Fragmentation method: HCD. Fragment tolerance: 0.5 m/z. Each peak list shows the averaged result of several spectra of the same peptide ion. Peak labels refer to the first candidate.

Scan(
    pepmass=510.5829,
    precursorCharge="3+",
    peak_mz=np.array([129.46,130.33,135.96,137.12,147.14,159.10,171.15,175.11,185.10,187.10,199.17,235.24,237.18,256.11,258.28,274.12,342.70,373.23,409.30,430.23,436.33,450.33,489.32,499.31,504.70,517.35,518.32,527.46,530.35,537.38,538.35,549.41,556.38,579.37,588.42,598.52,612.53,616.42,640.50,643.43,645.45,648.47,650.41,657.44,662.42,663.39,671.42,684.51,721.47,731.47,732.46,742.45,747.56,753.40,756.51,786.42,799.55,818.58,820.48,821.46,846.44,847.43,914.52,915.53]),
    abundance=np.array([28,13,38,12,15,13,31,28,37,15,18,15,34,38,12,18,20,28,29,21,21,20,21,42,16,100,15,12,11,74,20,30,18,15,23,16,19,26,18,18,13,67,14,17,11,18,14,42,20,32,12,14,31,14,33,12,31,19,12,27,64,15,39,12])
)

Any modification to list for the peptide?
Negative.

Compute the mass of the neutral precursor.
1528.727 Da, i.e. (m/z − 1.00728) × 3.

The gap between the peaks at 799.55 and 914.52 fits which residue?
With a residue mass of 115.03, aspartate (D) matches the gap of 114.97.

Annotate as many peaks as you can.
b5+ at 517.35; y4+ at 537.38; b8+ at 846.44; b5-H2O+ at 499.31; y5+ at 684.51; y7+ at 914.52; b7+ at 731.47; y6+ at 799.55; b3+ at 373.23; b6+ at 616.42; b4+ at 430.23; y3+ at 450.33; y4+ iso1 at 538.35; precursor-H2O+++ at 504.70; b8+ iso1 at 847.43; b5+ iso1 at 518.32; y1+ at 147.14; y10++ at 579.37; b7+ iso1 at 732.46; y7+ iso1 at 915.53; b2+ at 258.28

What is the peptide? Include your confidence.
  RTDGSVDDFSFRK (confidence 0.99)